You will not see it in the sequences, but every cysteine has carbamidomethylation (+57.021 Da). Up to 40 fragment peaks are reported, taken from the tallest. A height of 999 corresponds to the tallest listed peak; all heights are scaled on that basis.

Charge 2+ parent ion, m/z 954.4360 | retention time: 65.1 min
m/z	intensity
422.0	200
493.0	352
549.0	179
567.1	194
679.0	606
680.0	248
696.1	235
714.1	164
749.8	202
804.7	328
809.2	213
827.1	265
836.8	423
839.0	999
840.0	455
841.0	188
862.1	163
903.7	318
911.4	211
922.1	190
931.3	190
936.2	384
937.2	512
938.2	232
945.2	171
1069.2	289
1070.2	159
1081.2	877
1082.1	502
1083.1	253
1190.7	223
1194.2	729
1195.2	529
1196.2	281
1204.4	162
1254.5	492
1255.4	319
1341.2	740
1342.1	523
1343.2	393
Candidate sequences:
- SPDGPIFLEICGEASCR (prob. 0.99)
PTMs: only the fixed ones
Formula: C80H126N22O28S2
Theoretical neutral mass: 1906.8553 Da
Backbone bonds with an ion: 9 of 16
Matched peaks:
422.0	200	y3
493.0	352	y4
549.0	179	b6-H2O
567.1	194	b6
679.0	606	y6
680.0	248	y6 iso1
696.1	235	b7-H2O
714.1	164	b7
749.8	202	?
804.7	328	y14++
809.2	213	b8-H2O
827.1	265	b8
836.8	423	?
839.0	999	y7
840.0	455	y7 iso1
841.0	188	?
862.1	163	y15++
903.7	318	?
911.4	211	?
922.1	190	?
931.3	190	?
936.2	384	?
937.2	512	?
938.2	232	?
945.2	171	parent-H2O++
1069.2	289	b10
1070.2	159	b10 iso1
1081.2	877	y9
1082.1	502	y9 iso1
1083.1	253	?
1190.7	223	?
1194.2	729	y10
1195.2	529	y10 iso1
1196.2	281	?
1204.4	162	?
1254.5	492	?
1255.4	319	?
1341.2	740	y11
1342.1	523	y11 iso1
1343.2	393	?

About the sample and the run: Proteolytic enzyme: trypsin. Fragmentation used: CID. MS2 resolution: low (0.5 m/z tolerance).